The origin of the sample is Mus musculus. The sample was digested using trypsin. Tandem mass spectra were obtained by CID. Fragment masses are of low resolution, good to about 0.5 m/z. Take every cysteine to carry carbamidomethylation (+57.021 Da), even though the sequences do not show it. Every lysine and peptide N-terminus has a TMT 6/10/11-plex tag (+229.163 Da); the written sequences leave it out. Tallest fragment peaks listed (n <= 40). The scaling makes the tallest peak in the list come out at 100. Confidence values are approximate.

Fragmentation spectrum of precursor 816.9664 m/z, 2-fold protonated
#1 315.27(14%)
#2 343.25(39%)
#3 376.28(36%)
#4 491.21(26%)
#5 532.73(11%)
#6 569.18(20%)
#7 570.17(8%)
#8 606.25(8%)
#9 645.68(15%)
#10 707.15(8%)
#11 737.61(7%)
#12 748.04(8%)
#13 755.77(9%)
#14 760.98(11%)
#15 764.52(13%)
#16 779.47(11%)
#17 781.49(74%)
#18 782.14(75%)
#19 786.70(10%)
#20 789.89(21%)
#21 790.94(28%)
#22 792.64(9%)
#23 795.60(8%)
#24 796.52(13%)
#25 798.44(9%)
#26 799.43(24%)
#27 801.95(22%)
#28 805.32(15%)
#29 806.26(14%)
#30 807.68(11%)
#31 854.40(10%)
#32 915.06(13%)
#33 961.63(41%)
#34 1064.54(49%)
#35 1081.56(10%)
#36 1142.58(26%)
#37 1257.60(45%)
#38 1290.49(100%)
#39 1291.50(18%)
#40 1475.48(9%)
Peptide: LPEPLFTDDK (0.99)
Mods: only the fixed ones | Theoretical neutral mass: 1631.9176 Da | Precursor error: +0.4 ppm | Share of listed intensity explained: 50% | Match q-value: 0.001 | Stretches of unproven order: P2-E3, P4-L5, F6-T7
Explained peaks: 315.27 = a1; 343.25 = b1; 376.28 = y1; 491.21 = y2; 532.73 = y7²⁺; 569.18 = b3; 570.17 = b3 isotope; 606.25 = y3; 645.68 = y9²⁺; 779.47 = b5; 807.68 = parent-H2O²⁺; 854.40 = y5; 1064.54 = y7; 1142.58 = b8; 1257.60 = b9; 1290.49 = y9; 1291.50 = y9 isotope